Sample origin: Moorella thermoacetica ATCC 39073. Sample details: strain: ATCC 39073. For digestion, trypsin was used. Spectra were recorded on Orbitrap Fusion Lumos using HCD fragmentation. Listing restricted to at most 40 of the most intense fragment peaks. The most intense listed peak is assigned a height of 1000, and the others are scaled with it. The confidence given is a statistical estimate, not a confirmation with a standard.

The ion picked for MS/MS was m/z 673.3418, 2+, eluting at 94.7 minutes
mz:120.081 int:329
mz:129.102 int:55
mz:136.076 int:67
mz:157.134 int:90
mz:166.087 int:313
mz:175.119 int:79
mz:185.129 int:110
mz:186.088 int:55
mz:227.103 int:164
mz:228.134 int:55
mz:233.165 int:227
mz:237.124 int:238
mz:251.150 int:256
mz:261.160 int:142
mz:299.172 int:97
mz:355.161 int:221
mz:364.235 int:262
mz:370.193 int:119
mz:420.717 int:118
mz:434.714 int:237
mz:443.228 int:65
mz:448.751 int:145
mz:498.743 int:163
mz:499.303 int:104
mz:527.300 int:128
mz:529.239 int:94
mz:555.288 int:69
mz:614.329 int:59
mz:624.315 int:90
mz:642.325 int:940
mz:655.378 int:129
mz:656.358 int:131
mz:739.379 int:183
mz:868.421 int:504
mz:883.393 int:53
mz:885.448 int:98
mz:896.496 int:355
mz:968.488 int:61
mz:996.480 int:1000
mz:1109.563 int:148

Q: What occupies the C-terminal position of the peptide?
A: Phenylalanine (F).

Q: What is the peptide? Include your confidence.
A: LHLYDPEQLAF [firm, 99%]

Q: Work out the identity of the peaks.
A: b8+ at 996.480, b5+ at 642.325, b7+ at 868.421, immonium F at 120.081, y1+ at 166.087, b3+ at 364.235, b2+ at 251.150, y2+ at 237.124, b7++ at 434.714, internal PEQ at 355.161, b6+ at 739.379, internal PE at 227.103, b8++ at 498.743, b9+ at 1109.563, b4+ at 527.300, b6++ at 370.193, internal LA at 185.129, a4+ at 499.303, internal HLYD at 529.239, b5-H2O+ at 624.315, internal LA-CO at 157.134, b9++ at 555.288, immonium Y at 136.076, a8+ at 968.488, a5+ at 614.329

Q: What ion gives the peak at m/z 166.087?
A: The identity of the m/z 166.087 peak is y1+: the last residue (F), charge 1+.

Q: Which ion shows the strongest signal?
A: The peak at m/z 996.480 is assigned to b8+, which represents the first 8 residues (LHLYDPEQ), charge 1+.

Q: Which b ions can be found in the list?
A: b2, b3, b4, b5, b6, b7, b8 and b9.